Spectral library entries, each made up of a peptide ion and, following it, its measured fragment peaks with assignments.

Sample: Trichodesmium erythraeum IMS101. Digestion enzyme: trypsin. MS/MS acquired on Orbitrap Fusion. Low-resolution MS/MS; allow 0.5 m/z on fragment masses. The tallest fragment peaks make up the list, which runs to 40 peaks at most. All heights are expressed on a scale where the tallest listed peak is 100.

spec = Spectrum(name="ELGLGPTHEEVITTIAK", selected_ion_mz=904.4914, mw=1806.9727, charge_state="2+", peak_mz=[218.12, 224.98, 243.14, 533.32, 570.87, 609.15, 617.23, 629.22, 640.97, 688.29, 689.42, 698.78, 722.11, 742.96, 750.35, 784.35, 788.82, 845.92, 874.46, 875.95, 888.87, 895.93, 920.36, 934.34, 956.60, 962.50, 985.42, 986.47, 1003.44, 1003.88, 1046.40, 1081.41, 1116.52, 1118.58, 1144.46, 1145.46, 1152.55, 1162.46, 1276.58, 1318.55], abundance=[47, 27, 24, 23, 22, 24, 25, 24, 23, 36, 28, 34, 22, 39, 22, 22, 100, 44, 37, 34, 25, 22, 23, 27, 36, 35, 43, 33, 35, 24, 30, 33, 45, 24, 33, 35, 22, 40, 23, 24], ion=["y2", "b2-18", "b2", "y5", "y10(2+)", "", "", "y6-17 or b12-18(2+)", "", "", "", "y13(2+)", "", "", "", "", "", "", "y8", "", "", "", "", "b9", "", "", "", "", "y9", "", "", "", "", "", "b11-18", "", "", "b11", "", ""])
Probability: 99%